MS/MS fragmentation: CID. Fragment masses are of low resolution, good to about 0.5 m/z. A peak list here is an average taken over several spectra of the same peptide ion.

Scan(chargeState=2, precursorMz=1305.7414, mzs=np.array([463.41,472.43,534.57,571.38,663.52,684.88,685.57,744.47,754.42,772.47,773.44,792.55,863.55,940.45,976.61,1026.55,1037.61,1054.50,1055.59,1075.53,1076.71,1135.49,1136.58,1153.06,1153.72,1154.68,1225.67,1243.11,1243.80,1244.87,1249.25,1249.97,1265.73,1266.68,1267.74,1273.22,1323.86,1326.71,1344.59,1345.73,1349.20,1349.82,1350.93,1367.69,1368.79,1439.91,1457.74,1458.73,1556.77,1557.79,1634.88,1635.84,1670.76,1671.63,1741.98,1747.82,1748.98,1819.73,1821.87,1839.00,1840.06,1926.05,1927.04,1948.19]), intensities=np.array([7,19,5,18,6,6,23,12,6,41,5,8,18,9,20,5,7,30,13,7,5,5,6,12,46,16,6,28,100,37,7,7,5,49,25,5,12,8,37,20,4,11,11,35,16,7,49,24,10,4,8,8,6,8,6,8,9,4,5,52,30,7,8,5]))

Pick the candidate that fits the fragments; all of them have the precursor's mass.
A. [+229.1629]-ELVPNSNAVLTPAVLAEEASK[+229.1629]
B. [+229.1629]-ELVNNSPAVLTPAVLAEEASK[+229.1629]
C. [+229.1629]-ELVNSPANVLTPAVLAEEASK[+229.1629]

Option C: [+229.1629]-ELVNSPANVLTPAVLAEEASK[+229.1629].

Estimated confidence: very high, 99%
Annotation: y2 = 463.41; b2 = 472.43; y3 = 534.57; b3 = 571.38; y4 = 663.52; b4 = 685.57; a5 = 744.47; b5-H2O = 754.42; b5 = 772.47; b5 13C = 773.44; y5 = 792.55; y6 = 863.55; b7 = 940.45; y7 = 976.61; a8 = 1026.55; b8-NH3 = 1037.61; b8 = 1054.50; b8 13C = 1055.59; y8 = 1075.53; y8 13C = 1076.71; b9-H2O = 1135.49; b9-NH3 = 1136.58; b9 = 1153.72; b9 13C = 1154.68; y10-H2O = 1225.67; y10 = 1243.80; y10 13C = 1244.87; b10 = 1266.68; b10 13C = 1267.74; y11-H2O = 1326.71; y11 = 1344.59; y11 13C = 1345.73; b11-H2O = 1349.82; b11-NH3 = 1350.93; b11 = 1367.69; b11 13C = 1368.79; y12-H2O = 1439.91; y12 = 1457.74; y12 13C = 1458.73; y13 = 1556.77; y13 13C = 1557.79; b14 = 1634.88; b14 13C = 1635.84; y15 = 1741.98; b15 = 1747.82; b15 13C = 1748.98; y16 = 1839.00; y16 13C = 1840.06; y17 = 1926.05; y17 13C = 1927.04; b17 = 1948.19